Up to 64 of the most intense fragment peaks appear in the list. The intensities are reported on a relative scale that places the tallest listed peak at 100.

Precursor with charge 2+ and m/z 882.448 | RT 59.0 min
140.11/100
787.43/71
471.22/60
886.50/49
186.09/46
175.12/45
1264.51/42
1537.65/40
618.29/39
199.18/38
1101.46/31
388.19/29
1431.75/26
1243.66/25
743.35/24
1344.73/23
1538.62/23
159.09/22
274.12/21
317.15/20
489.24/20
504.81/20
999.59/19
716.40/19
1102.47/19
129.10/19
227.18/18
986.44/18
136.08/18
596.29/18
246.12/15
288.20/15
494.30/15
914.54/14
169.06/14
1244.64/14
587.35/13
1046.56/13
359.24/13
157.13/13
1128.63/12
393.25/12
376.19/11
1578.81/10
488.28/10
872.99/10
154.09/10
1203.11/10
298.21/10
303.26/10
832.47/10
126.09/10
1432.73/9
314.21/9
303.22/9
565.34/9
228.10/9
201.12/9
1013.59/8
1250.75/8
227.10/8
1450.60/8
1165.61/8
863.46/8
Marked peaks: 175.12 (y_1), 359.24 (y_2), 488.28 (y_3), 587.35 (y_4), 716.40 (y_5), 787.43 (y_6), 886.50 (y_7), 999.59 (y_8), 1128.63 (y_9), 1243.66 (y_10), 1344.73 (y_11), 1431.75 (y_12), 1578.81 (y_13), 186.09 (b_2), 169.06 (b_2-NH3)
Proposed sequence: GQFSTDELVAEVEK(+56.03)R
Estimated probability: 90%
Modifications: propionylation on K14; Bonds covered: 13 of 14; Measured neutral mass: 1762.881 Da

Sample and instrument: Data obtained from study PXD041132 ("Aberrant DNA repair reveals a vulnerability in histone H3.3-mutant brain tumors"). The specimen is from Homo sapiens. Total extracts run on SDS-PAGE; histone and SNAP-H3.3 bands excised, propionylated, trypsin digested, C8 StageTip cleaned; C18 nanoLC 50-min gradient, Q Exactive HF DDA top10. The sample: strain: U2OS; material: cells (histone gel bands from total extract). Peptides were generated by digestion with trypsin. Which instrument and fragmentation? Q Exactive HF and HCD.